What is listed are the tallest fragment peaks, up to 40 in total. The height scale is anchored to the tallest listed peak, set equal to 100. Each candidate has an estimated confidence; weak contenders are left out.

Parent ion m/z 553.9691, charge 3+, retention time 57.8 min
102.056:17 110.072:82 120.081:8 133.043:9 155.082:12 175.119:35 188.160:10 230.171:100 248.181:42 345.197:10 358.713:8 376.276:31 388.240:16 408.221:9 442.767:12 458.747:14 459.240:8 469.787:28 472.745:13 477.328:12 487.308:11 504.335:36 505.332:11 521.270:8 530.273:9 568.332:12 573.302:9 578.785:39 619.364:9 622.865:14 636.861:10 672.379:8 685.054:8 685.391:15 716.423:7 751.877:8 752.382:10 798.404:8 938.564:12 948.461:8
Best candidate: (tmt)-NRWEEPN(deam)QK(tmt) 99%
Chemical formula: C67[13C]8H116N18[15N]2O22; Monoisotopic mass: 1658.8782 Da; Precursor error: +4.4 ppm; Intensity explained: 41%; Backbone bonds with an ion: 5 of 8; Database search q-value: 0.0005; Neutral mass: 1658.885 Da; Order taken from the database: N1-E4
Peak identities:
- tag ion, 230.171
- b7^2, 578.785
- y2, 504.335
- y1, 376.276
- Imm-E, 102.056
- b5^2, 472.745
- y2-17, 487.308
- y3, 619.364
- b4^2, 408.221
- y4^2, 358.713
- b4-17, 798.404
- b6^2, 521.270
- y4, 716.423

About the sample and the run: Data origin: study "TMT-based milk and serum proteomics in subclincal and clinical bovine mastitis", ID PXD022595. The biological material was derived from Bos taurus. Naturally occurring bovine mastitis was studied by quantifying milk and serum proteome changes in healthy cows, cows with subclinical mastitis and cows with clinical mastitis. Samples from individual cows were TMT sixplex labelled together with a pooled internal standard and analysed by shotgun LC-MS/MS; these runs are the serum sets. Recorded for this sample: material: serum. Digestion was done with trypsin. The measurements were made on Q Exactive.